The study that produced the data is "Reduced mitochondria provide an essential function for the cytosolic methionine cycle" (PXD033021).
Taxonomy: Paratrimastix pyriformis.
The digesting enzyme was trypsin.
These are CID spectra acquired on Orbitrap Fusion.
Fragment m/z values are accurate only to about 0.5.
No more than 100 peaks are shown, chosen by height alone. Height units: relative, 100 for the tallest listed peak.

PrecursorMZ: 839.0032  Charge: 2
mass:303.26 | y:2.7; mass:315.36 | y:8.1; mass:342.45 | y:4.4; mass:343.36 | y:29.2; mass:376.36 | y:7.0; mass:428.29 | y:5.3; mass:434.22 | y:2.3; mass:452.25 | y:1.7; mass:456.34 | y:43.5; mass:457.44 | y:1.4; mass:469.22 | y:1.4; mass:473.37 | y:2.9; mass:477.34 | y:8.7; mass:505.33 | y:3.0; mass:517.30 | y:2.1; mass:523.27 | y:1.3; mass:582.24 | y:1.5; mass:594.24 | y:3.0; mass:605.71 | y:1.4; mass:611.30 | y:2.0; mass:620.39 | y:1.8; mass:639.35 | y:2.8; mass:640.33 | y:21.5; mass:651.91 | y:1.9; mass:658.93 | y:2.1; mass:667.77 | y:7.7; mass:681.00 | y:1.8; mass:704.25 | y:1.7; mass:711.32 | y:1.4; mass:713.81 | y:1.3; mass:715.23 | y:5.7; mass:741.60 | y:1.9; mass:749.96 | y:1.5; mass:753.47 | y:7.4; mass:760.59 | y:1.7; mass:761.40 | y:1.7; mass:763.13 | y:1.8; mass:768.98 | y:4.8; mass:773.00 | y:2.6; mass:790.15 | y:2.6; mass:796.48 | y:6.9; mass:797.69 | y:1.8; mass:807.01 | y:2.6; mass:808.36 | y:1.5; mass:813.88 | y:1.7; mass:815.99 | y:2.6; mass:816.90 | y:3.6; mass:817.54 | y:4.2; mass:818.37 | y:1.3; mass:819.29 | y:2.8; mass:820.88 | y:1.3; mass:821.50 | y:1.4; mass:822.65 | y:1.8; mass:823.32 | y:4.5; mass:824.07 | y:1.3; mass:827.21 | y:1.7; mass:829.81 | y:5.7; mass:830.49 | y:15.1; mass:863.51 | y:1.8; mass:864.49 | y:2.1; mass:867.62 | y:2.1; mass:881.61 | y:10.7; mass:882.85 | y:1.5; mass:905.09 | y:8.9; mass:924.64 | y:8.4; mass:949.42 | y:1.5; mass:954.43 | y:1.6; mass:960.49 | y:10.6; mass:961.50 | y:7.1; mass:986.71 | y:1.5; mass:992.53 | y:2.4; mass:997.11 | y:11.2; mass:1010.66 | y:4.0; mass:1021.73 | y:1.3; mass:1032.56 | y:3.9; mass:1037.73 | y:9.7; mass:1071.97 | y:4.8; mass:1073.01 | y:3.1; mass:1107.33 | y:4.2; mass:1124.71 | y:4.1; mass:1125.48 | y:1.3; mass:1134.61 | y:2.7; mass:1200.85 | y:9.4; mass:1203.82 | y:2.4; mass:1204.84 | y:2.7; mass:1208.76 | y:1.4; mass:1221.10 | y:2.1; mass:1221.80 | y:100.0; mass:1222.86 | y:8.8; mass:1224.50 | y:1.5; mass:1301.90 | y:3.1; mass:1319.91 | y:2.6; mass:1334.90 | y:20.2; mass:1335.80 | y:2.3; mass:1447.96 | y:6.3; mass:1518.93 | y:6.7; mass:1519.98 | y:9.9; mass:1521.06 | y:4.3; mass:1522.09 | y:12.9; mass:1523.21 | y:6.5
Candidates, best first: {"[TMT6plex]-LLPNEQIYTK[TMT6plex]": "99%"}
Calculated monoisotopic mass: 1675.9915 Da
Intensity explained: 56%
Source protein: Bardet-Biedl syndrome 5 protein (PAPYR_7439, A0ABQ8UEG5)
Measured neutral mass: 1675.992 Da
Order not fixed by the main ion series: none
Assignments: 1221.80 y8, 456.34 b2, 343.36 b1, 640.33 y3, 1334.90 y9, 881.61 y5, 1037.73 b7, 1200.85 b8, 1222.86 y8 13C, 477.34 y2, 924.64 b6, 315.36 a1, 753.47 y4, 376.36 y1, 796.48 b5, 428.29 a2, 1124.71 y7, 1010.66 y6, 1301.90 b9, 1204.84 y8-17, 992.53 y6-18, 1203.82 y8-18, 1335.80 y9 13C, 457.44 b2 13C